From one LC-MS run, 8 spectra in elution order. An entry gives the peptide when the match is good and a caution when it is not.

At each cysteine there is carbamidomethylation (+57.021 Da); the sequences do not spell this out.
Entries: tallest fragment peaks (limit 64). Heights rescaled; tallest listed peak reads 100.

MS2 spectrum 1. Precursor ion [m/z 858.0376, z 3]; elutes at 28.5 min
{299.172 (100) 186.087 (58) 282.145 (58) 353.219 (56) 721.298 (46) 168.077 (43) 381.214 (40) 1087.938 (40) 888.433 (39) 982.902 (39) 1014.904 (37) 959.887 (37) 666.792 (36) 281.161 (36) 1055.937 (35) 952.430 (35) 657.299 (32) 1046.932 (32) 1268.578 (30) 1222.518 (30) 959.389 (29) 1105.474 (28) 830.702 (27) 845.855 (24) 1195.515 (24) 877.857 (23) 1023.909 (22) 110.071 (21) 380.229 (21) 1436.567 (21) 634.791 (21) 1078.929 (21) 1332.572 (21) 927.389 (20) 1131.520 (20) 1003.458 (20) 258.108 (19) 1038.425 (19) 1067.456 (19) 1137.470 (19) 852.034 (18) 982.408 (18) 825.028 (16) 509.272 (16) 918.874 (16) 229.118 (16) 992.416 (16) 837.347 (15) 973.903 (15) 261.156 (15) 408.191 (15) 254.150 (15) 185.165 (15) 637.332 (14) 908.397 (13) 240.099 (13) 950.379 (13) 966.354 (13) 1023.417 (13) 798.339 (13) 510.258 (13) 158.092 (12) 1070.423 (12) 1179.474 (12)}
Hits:
- QGLVEQYCFDHQDGRW(ox)EM(ox)NK | 70%
Measured neutral mass: 2571.091 Da
Identified fragments: {"b3": 299.172, "b2": 186.087, "b3-NH3": 282.145, "y5-H2O": 721.298, "b2-H2O": 168.077, "b4-NH3": 381.214, "y16^2+": 1087.938, "y7-CH4SO": 888.433, "y15-NH3^2+": 1014.904, "y14^2+ iso1": 959.887, "y10^2+": 666.792, "b3-H2O": 281.161, "y16-CH4SO^2+": 1055.937, "y7": 952.430, "y10-CH4SO": 1268.578, "y19^2+": 1222.518, "y14^2+": 959.389, "y17-CH4SO^2+": 1105.474, "y13-CH4SO^2+": 845.855, "y9": 1195.515, "y13^2+": 877.857, "y15^2+ iso1": 1023.909, "imm H": 110.071, "b4-H2O": 380.229, "y10-CH4SO^2+": 634.791, "y16-H2O^2+": 1078.929, "y10": 1332.572, "y14-CH4SO^2+": 927.389, "y9-CH4SO": 1131.520, "y8-CH4SO": 1003.458, "internal-EQ": 258.108, "y8": 1067.456, "y17^2+": 1137.470, "precursor-H2O^3+": 852.034, "b5-H2O": 509.272, "internal-VE": 229.118, "y2": 261.156, "y3": 408.191, "b6-H2O": 637.332, "b15-H2O^2+": 908.397, "internal-EQ-H2O": 240.099, "y14-H2O^2+": 950.379, "y15^2+": 1023.417, "b5-NH3": 510.258, "a2": 158.092}

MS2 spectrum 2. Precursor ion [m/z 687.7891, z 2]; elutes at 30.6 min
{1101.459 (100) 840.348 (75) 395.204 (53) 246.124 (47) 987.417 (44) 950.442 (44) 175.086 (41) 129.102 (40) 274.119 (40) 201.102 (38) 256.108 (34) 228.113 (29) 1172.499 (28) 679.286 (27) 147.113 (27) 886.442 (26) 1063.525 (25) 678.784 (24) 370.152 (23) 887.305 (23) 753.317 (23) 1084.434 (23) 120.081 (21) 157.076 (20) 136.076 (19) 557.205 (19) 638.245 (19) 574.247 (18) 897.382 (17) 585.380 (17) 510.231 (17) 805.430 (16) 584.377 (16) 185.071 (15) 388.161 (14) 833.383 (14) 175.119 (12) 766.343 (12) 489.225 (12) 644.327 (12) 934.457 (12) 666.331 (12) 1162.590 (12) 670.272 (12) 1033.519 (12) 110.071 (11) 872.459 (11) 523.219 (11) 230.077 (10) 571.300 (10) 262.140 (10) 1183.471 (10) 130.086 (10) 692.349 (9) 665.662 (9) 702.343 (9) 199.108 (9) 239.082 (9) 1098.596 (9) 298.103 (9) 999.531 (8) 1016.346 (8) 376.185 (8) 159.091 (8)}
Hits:
- W(ox)ANFSNEDYGR | 90%
Mods: oxidation on W1; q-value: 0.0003; Measured neutral mass: 1373.564 Da
Identified fragments: {"y9": 1101.459, "y7": 840.348, "y3": 395.204, "a2": 246.124, "y8": 987.417, "a1": 175.086, "b2": 274.119, "b2-H2O": 256.108, "y10": 1172.499, "precursor-H2O^2+ iso1": 679.286, "precursor-H2O^2+": 678.784, "b3-H2O": 370.152, "y6": 753.317, "y9-NH3": 1084.434, "imm F": 120.081, "imm Y": 136.076, "y4": 510.231, "b3": 388.161, "y1": 175.119, "imm W": 159.091}

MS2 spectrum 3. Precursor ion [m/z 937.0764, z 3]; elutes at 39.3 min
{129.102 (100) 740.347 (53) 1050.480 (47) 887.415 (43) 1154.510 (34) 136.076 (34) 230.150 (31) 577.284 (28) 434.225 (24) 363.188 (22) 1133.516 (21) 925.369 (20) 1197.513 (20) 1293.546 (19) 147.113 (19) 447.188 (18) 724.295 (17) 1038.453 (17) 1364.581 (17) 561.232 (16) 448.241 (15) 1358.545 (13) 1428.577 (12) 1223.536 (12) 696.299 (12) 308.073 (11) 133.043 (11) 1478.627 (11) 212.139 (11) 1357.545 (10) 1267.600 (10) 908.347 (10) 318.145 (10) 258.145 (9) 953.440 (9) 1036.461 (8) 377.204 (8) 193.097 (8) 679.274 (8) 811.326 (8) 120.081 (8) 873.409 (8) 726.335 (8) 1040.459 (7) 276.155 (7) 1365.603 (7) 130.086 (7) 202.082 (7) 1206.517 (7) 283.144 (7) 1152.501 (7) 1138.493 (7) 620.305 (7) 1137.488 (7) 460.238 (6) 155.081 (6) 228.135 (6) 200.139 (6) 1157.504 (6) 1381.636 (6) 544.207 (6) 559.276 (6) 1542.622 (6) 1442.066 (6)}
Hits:
- TKPGYENYSNLNACM(ox)YFYE(me)ASEK | 85%
Mods: oxidation on M15 and methylation on E19; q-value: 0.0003; Measured neutral mass: 2808.207 Da
Identified fragments: {"y1-H2O": 129.102, "y6": 740.347, "y8": 1050.480, "y7": 887.415, "b10": 1154.510, "imm Y": 136.076, "b2": 230.150, "y5": 577.284, "y4": 434.225, "y3": 363.188, "y9-CH4SO": 1133.516, "y9": 1197.513, "y10-CH4SO": 1293.546, "y1": 147.113, "internal-PGYE": 447.188, "internal-PGYENY": 724.295, "y11-CH4SO": 1364.581, "internal-PGYEN": 561.232, "y10 iso1": 1358.545, "y11": 1428.577, "internal-CM(ox)": 308.073, "imm C(cam)": 133.043, "y12-CH4SO": 1478.627, "b2-H2O": 212.139, "y10": 1357.545, "b11": 1267.600, "internal-PGY": 318.145, "y2-H2O": 258.145, "b8": 953.440, "y10^2+": 679.274, "imm F": 120.081, "b9": 1040.459, "y2": 276.155, "y1-NH3": 130.086, "internal-SN": 202.082, "b10-NH3 iso1": 1138.493, "b10-NH3": 1137.488, "internal-PG": 155.081, "internal-NL": 228.135, "internal-NL-CO": 200.139, "b12": 1381.636, "y5-H2O": 559.276, "y12": 1542.622}

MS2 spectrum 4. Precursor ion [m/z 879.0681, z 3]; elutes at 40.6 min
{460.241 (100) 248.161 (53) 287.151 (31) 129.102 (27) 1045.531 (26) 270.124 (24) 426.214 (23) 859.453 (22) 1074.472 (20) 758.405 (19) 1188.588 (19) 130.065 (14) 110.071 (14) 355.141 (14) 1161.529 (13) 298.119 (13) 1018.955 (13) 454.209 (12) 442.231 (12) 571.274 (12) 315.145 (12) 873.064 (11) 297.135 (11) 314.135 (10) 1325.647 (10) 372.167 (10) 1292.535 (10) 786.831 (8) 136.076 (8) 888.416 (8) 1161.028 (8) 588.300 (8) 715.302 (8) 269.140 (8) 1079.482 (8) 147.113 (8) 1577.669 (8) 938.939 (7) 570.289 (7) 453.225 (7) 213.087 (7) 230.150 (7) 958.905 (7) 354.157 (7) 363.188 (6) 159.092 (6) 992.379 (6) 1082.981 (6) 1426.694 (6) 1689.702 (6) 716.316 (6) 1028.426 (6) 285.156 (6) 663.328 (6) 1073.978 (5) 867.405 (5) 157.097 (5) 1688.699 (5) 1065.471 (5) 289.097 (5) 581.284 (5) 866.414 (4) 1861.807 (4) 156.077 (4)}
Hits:
- QWGVQCTGEYTHE(me)WTGLQPDTK | 90%
Mods: methylation on E13; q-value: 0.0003; Measured neutral mass: 2634.182 Da
Identified fragments: {"y4": 460.241, "y2": 248.161, "a2": 287.151, "y1-H2O": 129.102, "y9": 1045.531, "y8": 859.453, "y18-NH3^2+": 1074.472, "y7": 758.405, "y10": 1188.588, "imm H": 110.071, "b3-NH3": 355.141, "y20^2+ iso1": 1161.529, "b2-NH3": 298.119, "y17^2+": 1018.955, "b4-NH3": 454.209, "y4-H2O": 442.231, "y5-NH3": 571.274, "b2": 315.145, "precursor-H2O^3+": 873.064, "b2-H2O": 297.135, "internal-PDT": 314.135, "y11": 1325.647, "b3": 372.167, "b11-H2O": 1292.535, "b13-H2O^2+": 786.831, "imm Y": 136.076, "y15^2+": 888.416, "y20^2+": 1161.028, "y5": 588.300, "b12-H2O^2+": 715.302, "b18-H2O^2+": 1079.482, "y1": 147.113, "y16^2+": 938.939, "y5-H2O": 570.289, "b4-H2O": 453.225, "internal-PD": 213.087, "y2-H2O": 230.150, "b16-H2O^2+": 958.905, "b3-H2O": 354.157, "y3": 363.188, "imm W": 159.092, "y18^2+": 1082.981, "y12": 1426.694, "b9-H2O": 1028.426, "internal-GVQ": 285.156, "y11^2+": 663.328, "y18-H2O^2+": 1073.978, "internal-GV": 157.097, "internal-QC": 289.097, "b5-H2O": 581.284}

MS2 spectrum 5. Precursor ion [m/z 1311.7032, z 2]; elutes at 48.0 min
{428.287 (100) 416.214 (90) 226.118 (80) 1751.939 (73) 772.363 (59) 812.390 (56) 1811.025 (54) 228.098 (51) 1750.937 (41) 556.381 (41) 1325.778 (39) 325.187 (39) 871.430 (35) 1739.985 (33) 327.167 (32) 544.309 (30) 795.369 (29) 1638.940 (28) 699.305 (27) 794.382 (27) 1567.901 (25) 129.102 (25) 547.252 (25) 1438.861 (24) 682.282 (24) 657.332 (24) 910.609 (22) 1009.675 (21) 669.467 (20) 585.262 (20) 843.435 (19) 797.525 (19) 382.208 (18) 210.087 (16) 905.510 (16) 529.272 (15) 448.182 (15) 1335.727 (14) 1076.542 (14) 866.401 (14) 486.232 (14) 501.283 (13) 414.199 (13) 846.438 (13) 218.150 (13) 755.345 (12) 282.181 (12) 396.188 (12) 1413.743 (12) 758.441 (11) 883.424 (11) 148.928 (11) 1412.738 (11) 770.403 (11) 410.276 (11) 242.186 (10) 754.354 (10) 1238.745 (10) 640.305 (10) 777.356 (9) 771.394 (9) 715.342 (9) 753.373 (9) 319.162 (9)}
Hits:
- (ac)-ANVSNGNIATAEISNDVLQLKPLAK | 35%
Measured neutral mass: 2621.392 Da
Identified fragments: {"y4": 428.287, "b8": 812.390, "y17": 1811.025, "b2": 228.098, "y5": 556.381, "y12": 1325.778, "y16": 1739.985, "b3": 327.167, "b8-NH3": 795.369, "y15": 1638.940, "b7": 699.305, "b8-H2O": 794.382, "y14": 1567.901, "y1-H2O": 129.102, "y13": 1438.861, "b7-NH3": 682.282, "y8": 910.609, "y9": 1009.675, "y6": 669.467, "b6": 585.262, "y7": 797.525, "b2-H2O": 210.087, "b9-NH3": 866.401, "b4": 414.199, "y2": 218.150, "internal-PLA": 282.181, "b4-H2O": 396.188, "b9": 883.424, "y4-H2O": 410.276, "internal-LK": 242.186, "y11": 1238.745}

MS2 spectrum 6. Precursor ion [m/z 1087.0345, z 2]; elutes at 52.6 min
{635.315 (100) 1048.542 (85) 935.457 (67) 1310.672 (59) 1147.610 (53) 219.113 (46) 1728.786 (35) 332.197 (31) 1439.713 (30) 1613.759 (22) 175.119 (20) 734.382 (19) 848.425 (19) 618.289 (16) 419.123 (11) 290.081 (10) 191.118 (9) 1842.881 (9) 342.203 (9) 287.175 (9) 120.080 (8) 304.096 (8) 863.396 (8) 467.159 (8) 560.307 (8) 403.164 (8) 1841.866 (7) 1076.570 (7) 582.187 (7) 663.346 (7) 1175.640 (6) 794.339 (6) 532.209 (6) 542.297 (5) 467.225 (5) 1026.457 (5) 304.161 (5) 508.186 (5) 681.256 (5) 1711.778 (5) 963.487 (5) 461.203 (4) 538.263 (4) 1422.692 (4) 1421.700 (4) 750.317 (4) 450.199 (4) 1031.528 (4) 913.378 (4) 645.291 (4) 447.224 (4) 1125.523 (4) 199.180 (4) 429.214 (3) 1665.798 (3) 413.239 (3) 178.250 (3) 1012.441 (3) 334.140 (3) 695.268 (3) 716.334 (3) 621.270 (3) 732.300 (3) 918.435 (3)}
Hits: unknown
Measured neutral mass: 2172.054 Da

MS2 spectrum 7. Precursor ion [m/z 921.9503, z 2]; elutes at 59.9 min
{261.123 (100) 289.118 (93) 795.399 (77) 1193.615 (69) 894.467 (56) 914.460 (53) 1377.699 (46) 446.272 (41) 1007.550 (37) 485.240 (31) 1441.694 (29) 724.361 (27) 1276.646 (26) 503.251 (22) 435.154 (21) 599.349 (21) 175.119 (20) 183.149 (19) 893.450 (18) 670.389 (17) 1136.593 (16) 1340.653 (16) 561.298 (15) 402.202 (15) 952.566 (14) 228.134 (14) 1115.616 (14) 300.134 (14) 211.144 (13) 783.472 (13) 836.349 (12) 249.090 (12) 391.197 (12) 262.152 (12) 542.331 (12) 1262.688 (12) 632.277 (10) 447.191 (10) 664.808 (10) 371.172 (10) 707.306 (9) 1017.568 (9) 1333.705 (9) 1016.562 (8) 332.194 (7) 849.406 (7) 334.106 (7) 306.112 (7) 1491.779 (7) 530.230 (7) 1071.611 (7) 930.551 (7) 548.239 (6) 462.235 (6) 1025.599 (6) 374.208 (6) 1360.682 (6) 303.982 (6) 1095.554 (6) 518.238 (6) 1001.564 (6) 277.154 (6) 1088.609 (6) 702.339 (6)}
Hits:
- (+26)-DFITM(ox)GELVAYDAISR | 85%
Mods: an acetaldehyde adduct on the N-terminus and oxidation on M5; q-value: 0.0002; Measured neutral mass: 1841.886 Da
Identified fragments: {"a2": 261.123, "b2": 289.118, "y7": 795.399, "y11": 1193.615, "y8": 894.467, "y13-CH4SO": 1377.699, "y4": 446.272, "y9": 1007.550, "b4-H2O": 485.240, "y13": 1441.694, "y6": 724.361, "y12-CH4SO": 1276.646, "b4": 503.251, "internal-TM(ox)GE": 435.154, "y1": 175.119, "y10": 1136.593, "y12": 1340.653, "y5": 561.298, "b3": 402.202, "b7": 836.349, "internal-TM(ox)": 249.090, "y2": 262.152, "b5-H2O": 632.277, "internal-M(ox)GEL": 447.191, "b6": 707.306, "internal-M(ox)GE": 334.106, "internal-TM(ox)G": 306.112, "a3": 374.208}

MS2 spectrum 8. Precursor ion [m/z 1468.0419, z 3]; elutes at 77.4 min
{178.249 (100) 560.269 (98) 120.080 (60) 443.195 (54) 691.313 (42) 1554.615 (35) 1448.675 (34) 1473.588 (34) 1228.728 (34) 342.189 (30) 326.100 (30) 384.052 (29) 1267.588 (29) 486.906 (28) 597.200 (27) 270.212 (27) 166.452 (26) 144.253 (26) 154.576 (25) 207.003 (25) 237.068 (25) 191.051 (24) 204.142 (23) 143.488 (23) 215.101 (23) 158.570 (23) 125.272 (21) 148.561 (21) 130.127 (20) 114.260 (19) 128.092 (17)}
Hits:
- VDFTPMVDMLMLLITFFMLCTSLSKPSTM(ox)ELTMPSNDK at M+1 | 20%
- VDFTPMVDMLMLLITFFM(ox)LCTSLSKPSTMELTMPSNDK at M+1 | 15%
- VDFTPMVDMLMLLITFFMLCTSLSKPSTMELTM(ox)PSNDK at M+1 | 10%
Too few site-determining ions to place the modification firmly.
Measured neutral mass: 4401.104 Da (M+1 peak)
Identified fragments (first sequence): {"b5": 560.269, "imm F": 120.080, "internal-PMVD": 443.195, "b6": 691.313, "y22^2+": 1267.588, "b2": 215.101}

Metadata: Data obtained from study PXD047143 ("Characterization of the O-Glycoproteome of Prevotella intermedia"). The sample derives from Prevotella intermedia ATCC 25611 = DSM 20706. Experimental condition: strain: ATCC 25611. The proteins had been digested by trypsin. MS/MS acquired on Orbitrap Fusion Lumos.